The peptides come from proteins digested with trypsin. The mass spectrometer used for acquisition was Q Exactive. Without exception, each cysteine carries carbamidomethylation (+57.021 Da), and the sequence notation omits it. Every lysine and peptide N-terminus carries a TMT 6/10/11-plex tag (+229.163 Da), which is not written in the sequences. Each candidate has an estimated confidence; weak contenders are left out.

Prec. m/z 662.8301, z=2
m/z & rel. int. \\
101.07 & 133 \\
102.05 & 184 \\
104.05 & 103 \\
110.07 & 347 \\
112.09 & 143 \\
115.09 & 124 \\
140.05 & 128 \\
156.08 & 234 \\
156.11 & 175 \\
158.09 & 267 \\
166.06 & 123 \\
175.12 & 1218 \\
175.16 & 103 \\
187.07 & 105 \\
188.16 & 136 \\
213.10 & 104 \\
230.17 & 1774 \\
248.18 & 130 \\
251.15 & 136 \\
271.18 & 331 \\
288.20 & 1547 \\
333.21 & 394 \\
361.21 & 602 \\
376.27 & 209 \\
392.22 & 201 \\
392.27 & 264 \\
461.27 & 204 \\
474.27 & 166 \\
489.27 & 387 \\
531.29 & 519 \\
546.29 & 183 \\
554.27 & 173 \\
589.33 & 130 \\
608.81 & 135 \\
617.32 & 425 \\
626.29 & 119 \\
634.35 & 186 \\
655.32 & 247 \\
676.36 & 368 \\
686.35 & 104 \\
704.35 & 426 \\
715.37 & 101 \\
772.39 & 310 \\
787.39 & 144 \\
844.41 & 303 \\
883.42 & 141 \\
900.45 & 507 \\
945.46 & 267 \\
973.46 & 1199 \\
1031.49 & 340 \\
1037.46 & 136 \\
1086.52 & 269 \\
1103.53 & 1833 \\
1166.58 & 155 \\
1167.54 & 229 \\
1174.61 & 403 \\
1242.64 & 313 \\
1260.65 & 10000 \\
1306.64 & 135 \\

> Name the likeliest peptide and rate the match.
{"MQGASM[Oxidation]GELR": "confident"}

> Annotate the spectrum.
101.07 imm(Q)
102.05 imm(E)
104.05 imm(M)
112.09 imm(R-17)
158.09 y1-17
175.12 y1
230.17 tag ion
271.18 y2-17
288.20 y2
333.21 a1
361.21 b1
461.27 a2
474.27 y4
489.27 b2
546.29 b3
589.33 a4
617.32 b4
676.36 a5
686.35 b5-18
704.35 b5
715.37 y7-64
772.39 y8-64
787.39 b6-64
844.41 b7-64
900.45 y9-64
973.46 b8-64
1037.46 b8